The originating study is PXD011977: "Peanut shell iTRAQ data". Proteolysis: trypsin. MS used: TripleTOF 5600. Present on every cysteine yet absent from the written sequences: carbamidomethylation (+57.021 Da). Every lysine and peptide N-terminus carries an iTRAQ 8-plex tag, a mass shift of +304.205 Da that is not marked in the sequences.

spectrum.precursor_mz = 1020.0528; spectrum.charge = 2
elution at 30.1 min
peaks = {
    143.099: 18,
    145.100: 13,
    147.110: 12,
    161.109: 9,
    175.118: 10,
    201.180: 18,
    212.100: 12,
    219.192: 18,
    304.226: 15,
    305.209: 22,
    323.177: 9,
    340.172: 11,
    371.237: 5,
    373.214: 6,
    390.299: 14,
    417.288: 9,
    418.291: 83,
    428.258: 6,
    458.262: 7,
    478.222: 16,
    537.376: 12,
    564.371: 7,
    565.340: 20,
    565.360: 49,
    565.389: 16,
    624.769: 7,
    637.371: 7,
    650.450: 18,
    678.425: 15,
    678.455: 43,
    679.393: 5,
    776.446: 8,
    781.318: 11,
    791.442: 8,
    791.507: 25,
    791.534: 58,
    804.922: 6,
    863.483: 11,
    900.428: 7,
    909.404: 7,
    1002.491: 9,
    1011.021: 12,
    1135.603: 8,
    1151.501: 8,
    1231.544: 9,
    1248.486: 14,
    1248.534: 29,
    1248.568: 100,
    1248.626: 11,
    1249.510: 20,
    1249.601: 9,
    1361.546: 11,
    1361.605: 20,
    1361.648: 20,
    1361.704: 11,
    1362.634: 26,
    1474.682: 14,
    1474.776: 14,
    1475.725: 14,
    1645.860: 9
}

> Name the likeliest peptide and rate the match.
LFILPNQQSSESSER - 99%

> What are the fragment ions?
y1 at 175.118, whole tag at 305.209, a1 at 390.299, b1 at 418.291, y4 at 478.222, a2 at 537.376, b2 at 565.360, y11++ at 624.769, a3 at 650.450, b3 at 678.455, y7 at 781.318, b4 at 791.534, y8 at 909.404, prec-H2O++ at 1011.021, y10 at 1151.501, y11 at 1248.534, y12 at 1361.648, y13 at 1474.682

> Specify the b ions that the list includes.
b1, b2, b3 and b4.

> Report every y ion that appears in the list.
y1, y4, y7, y8, y10, y11, y12 and y13.

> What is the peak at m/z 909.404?
The peak at m/z 909.404 comes from y8, that is, the last 8 residues (QSSESSER), charge 1+.